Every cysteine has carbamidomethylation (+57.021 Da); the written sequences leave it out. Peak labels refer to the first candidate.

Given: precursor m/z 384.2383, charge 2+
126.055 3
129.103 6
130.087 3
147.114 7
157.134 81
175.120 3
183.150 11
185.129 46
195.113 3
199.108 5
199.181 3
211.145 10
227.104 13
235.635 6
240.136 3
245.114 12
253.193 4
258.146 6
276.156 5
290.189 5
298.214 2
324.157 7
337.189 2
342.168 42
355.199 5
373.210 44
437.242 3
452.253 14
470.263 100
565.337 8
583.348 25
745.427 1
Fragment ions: [(129.103, "y1-H2O"), (130.087, "y1-NH3"), (147.114, "y1"), (157.134, "a2"), (183.150, "internal LP-CO"), (185.129, "b2"), (195.113, "internal PP"), (199.108, "internal PE-CO"), (211.145, "internal LP"), (227.104, "internal PE"), (235.635, "y4(2+)"), (258.146, "y2-H2O"), (276.156, "y2"), (298.214, "b3"), (324.157, "internal PPE"), (355.199, "y3-H2O"), (373.210, "y3"), (437.242, "internal LPPE"), (452.253, "y4-H2O"), (470.263, "y4"), (565.337, "y5-H2O"), (583.348, "y5")]
Sequence: ALLPPEK, probability 0.99
Mods: none | Calculated mass: 766.4589 Da | Bonds covered: 5 of 6 | Source protein: Leucine-rich repeat-containing protein 36 (LRRC36, Q1X8D7) | Protein positions: 706-712 | Taxon: Homo sapiens | Residues whose order the peaks leave open: A1-L2

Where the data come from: The biological material was derived from Homo sapiens. The digesting enzyme was trypsin. MS2 fragmentation method: HCD.